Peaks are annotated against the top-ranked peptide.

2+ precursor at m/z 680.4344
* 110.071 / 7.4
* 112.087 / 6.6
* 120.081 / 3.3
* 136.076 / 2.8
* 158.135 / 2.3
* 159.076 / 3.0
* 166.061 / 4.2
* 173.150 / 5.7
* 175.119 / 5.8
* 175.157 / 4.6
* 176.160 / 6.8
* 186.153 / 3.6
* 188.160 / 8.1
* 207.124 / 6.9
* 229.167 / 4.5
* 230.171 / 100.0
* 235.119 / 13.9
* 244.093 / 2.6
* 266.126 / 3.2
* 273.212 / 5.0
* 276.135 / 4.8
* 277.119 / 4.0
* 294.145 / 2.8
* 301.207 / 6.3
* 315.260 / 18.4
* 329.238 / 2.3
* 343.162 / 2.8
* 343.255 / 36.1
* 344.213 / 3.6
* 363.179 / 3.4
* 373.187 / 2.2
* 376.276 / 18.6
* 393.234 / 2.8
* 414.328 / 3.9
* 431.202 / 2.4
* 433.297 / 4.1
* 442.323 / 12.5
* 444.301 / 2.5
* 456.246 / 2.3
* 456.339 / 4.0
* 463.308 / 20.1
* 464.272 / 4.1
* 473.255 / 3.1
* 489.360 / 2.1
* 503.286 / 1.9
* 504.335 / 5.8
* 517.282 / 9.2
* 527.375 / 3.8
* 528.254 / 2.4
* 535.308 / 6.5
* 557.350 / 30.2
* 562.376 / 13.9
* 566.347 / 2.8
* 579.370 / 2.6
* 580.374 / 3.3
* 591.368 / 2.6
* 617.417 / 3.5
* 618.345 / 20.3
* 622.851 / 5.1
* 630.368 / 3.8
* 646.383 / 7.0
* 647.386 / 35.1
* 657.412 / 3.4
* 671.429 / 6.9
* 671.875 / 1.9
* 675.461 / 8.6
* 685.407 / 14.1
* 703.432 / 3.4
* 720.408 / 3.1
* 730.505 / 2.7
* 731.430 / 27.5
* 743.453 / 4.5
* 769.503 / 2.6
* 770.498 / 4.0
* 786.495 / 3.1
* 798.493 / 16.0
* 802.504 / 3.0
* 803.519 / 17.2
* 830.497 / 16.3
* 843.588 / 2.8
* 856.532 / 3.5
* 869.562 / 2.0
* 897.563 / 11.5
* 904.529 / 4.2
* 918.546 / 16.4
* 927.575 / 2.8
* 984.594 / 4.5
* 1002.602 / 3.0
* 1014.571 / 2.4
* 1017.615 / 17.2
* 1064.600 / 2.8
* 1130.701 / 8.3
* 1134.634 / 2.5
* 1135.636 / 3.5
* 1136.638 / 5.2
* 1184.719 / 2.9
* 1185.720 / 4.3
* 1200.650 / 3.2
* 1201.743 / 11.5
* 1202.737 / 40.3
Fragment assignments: 376.276 [y1 +K[TMT6plex]] | 463.308 [y2 +S] | 562.376 [y3 +V] | 675.461 [y4 +L] | 803.519 [y5 +Q] | 918.546 [y6 +D] | 1017.615 [y7 +V] | 343.255 [b1 +[TMT6plex]-L] | 442.323 [b2 +V] | 557.350 [b3 +D] | 685.407 [b4 +Q] | 798.493 [b5 +L] | 897.563 [b6 +V] | 984.594 [b7 +S] | 786.495 [y5-NH3] | 315.260 [a1] | 414.328 [a2] | 657.412 [a4] | 770.498 [a5] | 869.562 [a6] | 671.429 [precursor-H2O²⁺] | 343.162 [VDQ internal] | 456.246 [VDQL internal] | 230.171 [cleaved tag]
Match: [TMT6plex]-LVDQLVSK[TMT6plex]
Match confidence: 0.99
Other possibilities: -
PTMs: a TMT 6/10/11-plex tag on the N-terminus and a TMT 6/10/11-plex tag on K8; Calculated mass: 1358.8539 Da; Precursor mass error: +0.3 ppm; Matched intensity: 47%; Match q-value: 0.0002

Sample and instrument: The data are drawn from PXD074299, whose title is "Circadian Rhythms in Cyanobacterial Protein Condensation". Sample: Synechococcus elongatus PCC 7942 = FACHB-805. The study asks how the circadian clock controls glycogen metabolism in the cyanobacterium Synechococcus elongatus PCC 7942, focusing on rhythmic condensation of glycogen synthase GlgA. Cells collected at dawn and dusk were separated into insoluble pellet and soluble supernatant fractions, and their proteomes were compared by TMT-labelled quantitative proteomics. Sample conditions: strain: PCC 7942; time: dusk; extract: insoluble pellet fraction. The enzyme used for digestion was trypsin. Precursors were fragmented using HCD; instrument: Orbitrap Fusion Lumos.